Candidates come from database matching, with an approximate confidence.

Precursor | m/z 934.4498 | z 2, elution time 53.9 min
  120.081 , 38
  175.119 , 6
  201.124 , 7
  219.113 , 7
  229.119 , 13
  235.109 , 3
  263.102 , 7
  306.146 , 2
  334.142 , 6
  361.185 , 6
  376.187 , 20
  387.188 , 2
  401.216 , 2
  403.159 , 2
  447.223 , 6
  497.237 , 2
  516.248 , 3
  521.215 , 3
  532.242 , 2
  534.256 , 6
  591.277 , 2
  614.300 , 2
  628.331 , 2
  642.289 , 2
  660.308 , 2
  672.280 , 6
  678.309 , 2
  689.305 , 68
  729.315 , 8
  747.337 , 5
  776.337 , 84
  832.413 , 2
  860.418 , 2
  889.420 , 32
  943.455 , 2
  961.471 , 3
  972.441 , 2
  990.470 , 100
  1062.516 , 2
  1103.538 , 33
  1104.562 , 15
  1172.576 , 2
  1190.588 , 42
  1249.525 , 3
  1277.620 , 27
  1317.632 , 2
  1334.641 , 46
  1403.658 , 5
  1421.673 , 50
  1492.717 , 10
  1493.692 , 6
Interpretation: LDFASGSSITLSPAC[Carbamidomethyl]GER
Reliability: confident
Precursor mass error: +3.7 ppm; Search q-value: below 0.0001; Taxon: Brucella abortus
Ions assigned:
| m/z | ion |
|---|---|
| 120.081 | F immonium |
| 175.119 | y1 |
| 201.124 | a2 |
| 219.113 | internal FA |
| 229.119 | b2 |
| 235.109 | internal DF-CO |
| 263.102 | internal DF |
| 306.146 | internal FAS |
| 334.142 | internal DFA |
| 361.185 | y3 |
| 376.187 | b3 |
| 447.223 | b4 |
| 516.248 | b5-H2O |
| 521.215 | y4 |
| 534.256 | b5 |
| 591.277 | b6 |
| 672.280 | y6-NH3 |
| 678.309 | b7 |
| 689.305 | y6 |
| 747.337 | b8-H2O |
| 776.337 | y7 |
| 860.418 | b9-H2O |
| 889.420 | y8 |
| 961.471 | b10-H2O |
| 990.470 | y9 |
| 1172.576 | y11-H2O |
| 1190.588 | y11 |
| 1277.620 | y12 |
| 1334.641 | y13 |
| 1403.658 | y14-H2O |
| 1421.673 | y14 |
| 1492.717 | y15 |

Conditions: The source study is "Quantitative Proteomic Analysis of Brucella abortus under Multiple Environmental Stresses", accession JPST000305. The analysed material came from Brucella abortus. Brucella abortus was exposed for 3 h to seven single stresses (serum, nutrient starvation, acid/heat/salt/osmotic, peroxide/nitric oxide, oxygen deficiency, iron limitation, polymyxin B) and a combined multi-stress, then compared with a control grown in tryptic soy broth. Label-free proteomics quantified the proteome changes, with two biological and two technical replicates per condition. The proteins underwent trypsin digestion. Data were collected on Q Exactive.